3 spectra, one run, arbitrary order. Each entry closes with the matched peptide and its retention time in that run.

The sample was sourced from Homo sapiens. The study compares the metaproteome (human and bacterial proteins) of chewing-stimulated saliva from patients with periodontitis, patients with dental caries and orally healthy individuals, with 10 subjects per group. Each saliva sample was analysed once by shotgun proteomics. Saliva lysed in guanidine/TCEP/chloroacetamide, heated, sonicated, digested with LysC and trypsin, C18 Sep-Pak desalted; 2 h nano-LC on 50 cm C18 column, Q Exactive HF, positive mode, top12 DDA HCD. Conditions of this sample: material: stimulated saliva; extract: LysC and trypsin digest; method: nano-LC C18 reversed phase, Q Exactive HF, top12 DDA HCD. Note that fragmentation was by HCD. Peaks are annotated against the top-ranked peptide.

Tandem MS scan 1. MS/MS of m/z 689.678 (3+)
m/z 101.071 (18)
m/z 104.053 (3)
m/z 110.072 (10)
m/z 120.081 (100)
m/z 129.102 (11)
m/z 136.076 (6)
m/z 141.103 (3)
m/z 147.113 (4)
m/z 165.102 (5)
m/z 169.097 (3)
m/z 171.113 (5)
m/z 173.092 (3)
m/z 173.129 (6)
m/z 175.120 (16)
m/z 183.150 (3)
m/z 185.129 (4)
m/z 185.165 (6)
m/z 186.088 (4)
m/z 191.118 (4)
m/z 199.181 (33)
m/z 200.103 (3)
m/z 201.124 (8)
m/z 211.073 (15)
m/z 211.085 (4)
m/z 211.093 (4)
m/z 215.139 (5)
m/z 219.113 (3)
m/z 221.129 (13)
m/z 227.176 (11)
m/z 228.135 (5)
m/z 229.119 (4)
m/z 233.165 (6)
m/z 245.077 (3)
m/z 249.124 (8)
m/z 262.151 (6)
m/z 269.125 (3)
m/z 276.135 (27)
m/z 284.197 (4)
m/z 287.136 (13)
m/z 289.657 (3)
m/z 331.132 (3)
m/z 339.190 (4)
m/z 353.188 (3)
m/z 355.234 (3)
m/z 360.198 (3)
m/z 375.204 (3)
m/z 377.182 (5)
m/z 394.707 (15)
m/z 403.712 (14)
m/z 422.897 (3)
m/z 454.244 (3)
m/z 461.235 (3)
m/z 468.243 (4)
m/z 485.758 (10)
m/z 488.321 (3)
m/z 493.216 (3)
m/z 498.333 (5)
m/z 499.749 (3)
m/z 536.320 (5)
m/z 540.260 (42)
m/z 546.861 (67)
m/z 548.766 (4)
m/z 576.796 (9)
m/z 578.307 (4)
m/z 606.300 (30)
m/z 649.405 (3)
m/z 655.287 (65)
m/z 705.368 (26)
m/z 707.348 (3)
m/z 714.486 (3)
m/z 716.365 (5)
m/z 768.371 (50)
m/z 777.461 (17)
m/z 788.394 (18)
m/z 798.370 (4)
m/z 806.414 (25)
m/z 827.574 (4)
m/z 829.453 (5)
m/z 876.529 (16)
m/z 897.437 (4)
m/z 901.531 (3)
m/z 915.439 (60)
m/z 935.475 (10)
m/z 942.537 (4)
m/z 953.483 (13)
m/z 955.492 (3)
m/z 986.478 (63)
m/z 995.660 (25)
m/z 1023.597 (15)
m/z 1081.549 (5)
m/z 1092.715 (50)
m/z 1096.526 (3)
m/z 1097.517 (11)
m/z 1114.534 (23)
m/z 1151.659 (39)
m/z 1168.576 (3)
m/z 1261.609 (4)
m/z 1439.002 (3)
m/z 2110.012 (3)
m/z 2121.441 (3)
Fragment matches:
| m/z | ion |
|---|---|
| 175.120 | y1 +R |
| 262.151 | y2 +S |
| 540.260 | y4 +FM |
| 655.287 | y5 +D |
| 768.371 | y6 +I |
| 915.439 | y7 +F |
| 986.478 | y8 +A |
| 1114.534 | y9 +Q |
| 1261.609 | y10 +F |
| 493.216 | b5 |
| 606.300 | b6 +L |
| 705.368 | b7 +V |
| 353.188 | b7 2+ |
| 806.414 | b8 +T |
| 403.712 | b8 2+ |
| 953.483 | b9 +F |
| 1081.549 | b10 +Q |
| 576.796 | b11 2+ +A |
| 897.437 | y7-H2O |
| 1096.526 | y9-H2O |
| 1097.517 | y9-NH3 |
| 548.766 | y9-H2O 2+ |
| 394.707 | b8-H2O 2+ |
| 935.475 | b9-H2O |
| 468.243 | b9-H2O 2+ |
| 578.307 | a6 |
| 171.113 | int(GL) |
| 173.129 | int(VT-CO) |
| 191.118 | int(AF-CO) |
| 200.103 | int(QA) |
| 201.124 | int(VT) |
| 219.113 | int(AF) |
| 221.129 | int(TF-CO) |
| 229.119 | int(ID) |
| 249.124 | int(TF) |
| 276.135 | int(FQ) |
| 377.182 | int(TFQ) |
| 101.071 | immonium Q |
| 104.053 | immonium M |
| 110.072 | immonium H |
| 120.081 | immonium F |
Sequence: PNHSGLVTFQAFIDFMSR, probability 99%
Probably co-isolated: ILGAFVQIITFR, 2+, precursor 689.42. Ions: b2 227.176, b3 284.197, b4 355.234, y4 536.320, y5 649.405, y6 777.461, y7 876.529, y8 1023.597, y10 1151.659
RT (min): 146.9

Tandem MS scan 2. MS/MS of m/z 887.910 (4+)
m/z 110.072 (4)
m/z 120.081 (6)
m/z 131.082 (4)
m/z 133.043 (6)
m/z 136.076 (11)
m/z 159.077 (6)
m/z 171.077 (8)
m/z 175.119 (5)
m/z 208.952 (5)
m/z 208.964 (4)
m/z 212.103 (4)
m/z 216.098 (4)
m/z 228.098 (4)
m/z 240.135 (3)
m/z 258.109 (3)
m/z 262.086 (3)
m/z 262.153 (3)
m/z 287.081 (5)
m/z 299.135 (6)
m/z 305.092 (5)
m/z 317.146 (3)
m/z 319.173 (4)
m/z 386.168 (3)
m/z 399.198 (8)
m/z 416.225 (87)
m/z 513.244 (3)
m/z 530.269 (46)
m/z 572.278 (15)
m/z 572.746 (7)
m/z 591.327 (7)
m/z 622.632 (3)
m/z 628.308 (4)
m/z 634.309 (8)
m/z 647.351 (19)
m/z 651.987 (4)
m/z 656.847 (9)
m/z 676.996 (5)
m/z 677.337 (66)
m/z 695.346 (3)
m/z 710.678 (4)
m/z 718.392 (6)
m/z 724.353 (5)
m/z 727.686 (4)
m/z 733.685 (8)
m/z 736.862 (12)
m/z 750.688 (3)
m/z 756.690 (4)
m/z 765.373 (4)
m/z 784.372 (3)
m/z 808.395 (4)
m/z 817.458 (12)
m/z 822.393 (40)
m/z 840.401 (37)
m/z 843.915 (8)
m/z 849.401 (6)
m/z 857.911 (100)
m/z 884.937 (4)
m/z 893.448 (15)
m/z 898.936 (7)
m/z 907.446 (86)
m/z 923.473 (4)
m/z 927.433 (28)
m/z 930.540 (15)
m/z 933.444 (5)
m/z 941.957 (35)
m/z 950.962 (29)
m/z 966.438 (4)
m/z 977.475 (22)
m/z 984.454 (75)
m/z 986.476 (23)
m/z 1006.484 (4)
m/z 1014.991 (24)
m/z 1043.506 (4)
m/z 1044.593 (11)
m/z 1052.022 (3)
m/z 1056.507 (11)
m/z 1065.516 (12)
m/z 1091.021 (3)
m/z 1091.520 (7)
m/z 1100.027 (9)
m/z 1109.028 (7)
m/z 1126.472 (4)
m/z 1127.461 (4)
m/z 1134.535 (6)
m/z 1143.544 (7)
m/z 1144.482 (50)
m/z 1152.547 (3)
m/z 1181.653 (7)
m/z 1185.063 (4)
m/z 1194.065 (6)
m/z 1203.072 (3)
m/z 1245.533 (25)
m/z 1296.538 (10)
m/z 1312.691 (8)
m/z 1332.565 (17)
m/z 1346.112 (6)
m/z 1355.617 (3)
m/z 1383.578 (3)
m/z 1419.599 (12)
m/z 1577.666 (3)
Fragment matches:
| m/z | ion |
|---|---|
| 175.119 | y1 +R |
| 262.153 | y2 +S |
| 319.173 | y3 +G |
| 416.225 | y4 +P |
| 530.269 | y5 +N |
| 677.337 | y6 +F |
| 840.401 | y7 +Y |
| 927.433 | y8 +S |
| 984.454 | y9 +G |
| 1144.482 | y10 +C[+57.0215] |
| 572.746 | y10 2+ |
| 1245.533 | y11 +T |
| 1332.565 | y12 +S |
| 1419.599 | y13 +S |
| 1577.666 | y15 +GT |
| 647.351 | b5 |
| 718.392 | b6 +A |
| 817.458 | b7 +V |
| 930.540 | b8 +I |
| 1044.593 | b9 +N |
| 1181.653 | b10 +H |
| 591.327 | b10 2+ |
| 1312.691 | b11 +M |
| 656.847 | b11 2+ |
| 736.862 | b12 2+ +C[+57.0215] |
| 765.373 | b13 2+ +G |
| 822.393 | b14 2+ +N |
| 857.911 | b15 2+ +A |
| 572.278 | b15 3+ |
| 907.446 | b16 2+ +V |
| 950.962 | b17 2+ +S |
| 634.309 | b17 3+ |
| 986.476 | b18 2+ +A |
| 1014.991 | b19 2+ +G |
| 676.996 | b19 3+ |
| 1065.516 | b20 2+ +T |
| 710.678 | b20 3+ |
| 1109.028 | b21 2+ +S |
| 1152.547 | b22 2+ +S |
| 1203.072 | b23 2+ +T |
| 399.198 | y4-NH3 |
| 513.244 | y5-NH3 |
| 966.438 | y9-H2O |
| 1126.472 | y10-H2O |
| 1127.461 | y10-NH3 |
| 849.401 | b15-NH3 2+ |
| 898.936 | b16-NH3 2+ |
| 941.957 | b17-H2O 2+ |
| 977.475 | b18-H2O 2+ |
| 1006.484 | b19-NH3 2+ |
| 1056.507 | b20-H2O 2+ |
| 1100.027 | b21-H2O 2+ |
| 1143.544 | b22-H2O 2+ |
| 1194.065 | b23-H2O 2+ |
| 1346.112 | b26-H2O 2+ |
| 131.082 | int(SA-CO) |
| 159.077 | int(SA) |
| 212.103 | int(NP) |
| 216.098 | int(SAG) |
| 262.086 | int(TC[+57.0215]) |
| 287.081 | int(C[+57.0215]GS-H2O) |
| 305.092 | int(C[+57.0215]GS) |
| 317.146 | int(SAGT) |
| 110.072 | immonium H |
| 120.081 | immonium F |
| 133.043 | immonium C(cam) |
| 136.076 | immonium Y |
Sequence: RIYVDAVINHMC[+57.0215]GNAVSAGTSSTC[+57.0215]GSYFNPGSR, probability 99%
RT (min): 119.7

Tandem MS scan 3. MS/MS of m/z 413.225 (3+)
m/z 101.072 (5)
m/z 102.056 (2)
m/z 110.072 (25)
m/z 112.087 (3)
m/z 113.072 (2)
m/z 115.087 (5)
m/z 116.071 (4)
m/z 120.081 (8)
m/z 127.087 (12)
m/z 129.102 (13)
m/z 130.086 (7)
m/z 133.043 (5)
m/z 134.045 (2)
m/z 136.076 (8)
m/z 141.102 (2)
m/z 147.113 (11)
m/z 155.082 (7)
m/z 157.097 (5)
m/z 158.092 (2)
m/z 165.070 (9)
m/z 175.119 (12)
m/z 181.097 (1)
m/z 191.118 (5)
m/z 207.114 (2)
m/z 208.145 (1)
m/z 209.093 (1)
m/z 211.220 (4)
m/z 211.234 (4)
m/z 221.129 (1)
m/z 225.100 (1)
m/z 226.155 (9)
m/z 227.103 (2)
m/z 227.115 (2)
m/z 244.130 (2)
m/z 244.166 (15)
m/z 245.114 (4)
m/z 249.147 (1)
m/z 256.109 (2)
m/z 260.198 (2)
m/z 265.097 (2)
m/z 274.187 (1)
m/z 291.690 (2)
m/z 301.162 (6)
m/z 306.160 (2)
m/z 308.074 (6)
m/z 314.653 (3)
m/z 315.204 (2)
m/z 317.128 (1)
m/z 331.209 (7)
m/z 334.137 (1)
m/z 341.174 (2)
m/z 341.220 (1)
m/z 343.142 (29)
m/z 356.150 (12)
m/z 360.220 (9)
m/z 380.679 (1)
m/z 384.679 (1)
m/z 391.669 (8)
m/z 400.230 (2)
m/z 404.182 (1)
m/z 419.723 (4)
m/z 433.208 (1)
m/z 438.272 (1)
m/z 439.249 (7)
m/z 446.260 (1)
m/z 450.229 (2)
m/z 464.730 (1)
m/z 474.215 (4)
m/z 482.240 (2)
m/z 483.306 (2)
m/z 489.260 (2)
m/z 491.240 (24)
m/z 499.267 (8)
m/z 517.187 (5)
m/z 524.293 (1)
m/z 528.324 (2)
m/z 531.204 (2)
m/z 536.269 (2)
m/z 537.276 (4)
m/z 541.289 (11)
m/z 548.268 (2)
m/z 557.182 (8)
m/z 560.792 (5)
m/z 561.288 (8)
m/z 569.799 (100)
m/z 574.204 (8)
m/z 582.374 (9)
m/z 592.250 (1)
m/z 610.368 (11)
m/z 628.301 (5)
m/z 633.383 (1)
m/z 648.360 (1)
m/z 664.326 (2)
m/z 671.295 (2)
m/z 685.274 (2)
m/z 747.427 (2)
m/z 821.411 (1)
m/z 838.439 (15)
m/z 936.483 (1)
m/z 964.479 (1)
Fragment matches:
| m/z | ion |
|---|---|
| 175.119 | y1 +R |
| 274.187 | y2 +V |
| 331.209 | y3 +G |
| 491.240 | y4 +C[+57.0215] |
| 628.301 | y5 +H |
| 314.653 | y5 2+ |
| 838.439 | y7 +PI |
| 419.723 | y7 2+ |
| 541.289 | y9 2+ +SR |
| 569.799 | y10 2+ +G |
| 157.097 | b2 +VG |
| 244.130 | b3 +S |
| 400.230 | b4 +R |
| 249.147 | b5 2+ +P |
| 610.368 | b6 +I |
| 747.427 | b7 +H |
| 964.479 | b9 +C[+57.0215]G |
| 158.092 | y1-NH3 |
| 474.215 | y4-NH3 |
| 821.411 | y7-NH3 |
| 489.260 | y8-NH3 2+ |
| 560.792 | y10-H2O 2+ |
| 561.288 | y10-NH3 2+ |
| 129.102 | a2 |
| 582.374 | a6 |
| 936.483 | a9 |
| 301.162 | int(GSR) |
| 317.128 | int(C[+57.0215]GV) |
| 664.326 | int(PIHC[+57.0215]GV) |
| 110.072 | immonium H |
| 112.087 | immonium R-NH3 |
| 133.043 | immonium C(cam) |
| 134.045 | immonium C(cam) iso1 |
Sequence: VGSRPIHC[+57.0215]GVR, probability 99%
RT (min): 24.4